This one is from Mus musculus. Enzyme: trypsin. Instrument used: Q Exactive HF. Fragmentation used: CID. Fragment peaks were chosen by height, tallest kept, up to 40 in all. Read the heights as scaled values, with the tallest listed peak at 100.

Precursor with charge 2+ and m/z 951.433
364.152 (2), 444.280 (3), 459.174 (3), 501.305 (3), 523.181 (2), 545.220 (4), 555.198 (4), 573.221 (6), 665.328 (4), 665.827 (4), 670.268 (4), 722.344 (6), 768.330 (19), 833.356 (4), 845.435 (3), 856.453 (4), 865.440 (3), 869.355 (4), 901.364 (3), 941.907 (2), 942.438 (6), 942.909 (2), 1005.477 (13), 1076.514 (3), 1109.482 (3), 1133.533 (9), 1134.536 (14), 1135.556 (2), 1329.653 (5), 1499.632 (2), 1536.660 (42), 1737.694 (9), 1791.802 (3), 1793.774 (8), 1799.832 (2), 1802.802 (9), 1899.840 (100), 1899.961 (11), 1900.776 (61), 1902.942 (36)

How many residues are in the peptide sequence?
18 residues long.

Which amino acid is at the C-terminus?
The residue is lysine (K).

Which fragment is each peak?
444.280 [y(4)+]; 459.174 [b(4)+]; 501.305 [y(5)+]; 545.220 [a(5)+]; 555.198 [b(5)-H2O+]; 573.221 [b(5)+]; 665.328 [y(13)++]; 665.827 [y(13)++ isotope]; 670.268 [b(6)+]; 722.344 [y(14)++]; 845.435 [y(8)+]; 942.438 [precursor-H2O++]; 942.909 [precursor-NH3++]; 1005.477 [y(9)+]; 1076.514 [y(10)+]; 1133.533 [y(11)+]; 1329.653 [y(13)+]

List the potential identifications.
EAEENPVGAC[+57.0215]ESQGSPLK, confident

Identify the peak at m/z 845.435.
The ion observed at m/z 845.435 is y(8)+. It represents the last 8 residues (ESQGSPLK), charge 1+.

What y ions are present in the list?
y4, y5, y8, y9, y10, y11, y13 and y14.